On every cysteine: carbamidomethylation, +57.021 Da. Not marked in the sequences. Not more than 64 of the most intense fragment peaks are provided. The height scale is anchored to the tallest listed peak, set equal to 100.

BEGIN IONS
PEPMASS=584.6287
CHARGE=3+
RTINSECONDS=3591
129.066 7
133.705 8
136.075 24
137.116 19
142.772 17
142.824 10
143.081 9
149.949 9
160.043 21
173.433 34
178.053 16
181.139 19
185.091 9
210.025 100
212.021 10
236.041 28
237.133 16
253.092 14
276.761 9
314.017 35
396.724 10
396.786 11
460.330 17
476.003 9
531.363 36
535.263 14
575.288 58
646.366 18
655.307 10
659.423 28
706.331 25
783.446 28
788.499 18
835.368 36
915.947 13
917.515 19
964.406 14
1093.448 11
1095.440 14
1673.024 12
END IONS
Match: R[Label:13C(6)]PAEDMEEEQAFK[Label:2H(4)]R[Label:13C(6)]
Confidence: very strong
Modifications: a heavy SILAC label on R1, a SILAC label on K13 and a heavy SILAC label on R14
Precursor error: -0.4 ppm
Bond coverage: 8 of 13
Protein's organism: Homo sapiens
Observed mass: 1750.864 Da
Stretches of unproven order: R1-D5, F12-K13
Peak identities: [(181.139, "y(1)"), (460.330, "y(3)"), (531.363, "y(4)"), (659.423, "y(5)"), (917.515, "y(7)"), (575.288, "b(5)"), (706.331, "b(6)"), (835.368, "b(7)"), (964.406, "b(8)"), (1093.448, "b(9)")]

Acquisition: Organism(s): Homo sapiens. Conditions of this sample: strain: HEK293T; material: cells; extract: FLAG pull-down of PP7-tagged RNA. The enzyme used for digestion was trypsin. The peptide ions were fragmented by HCD; the mass spectrometer was Orbitrap Fusion.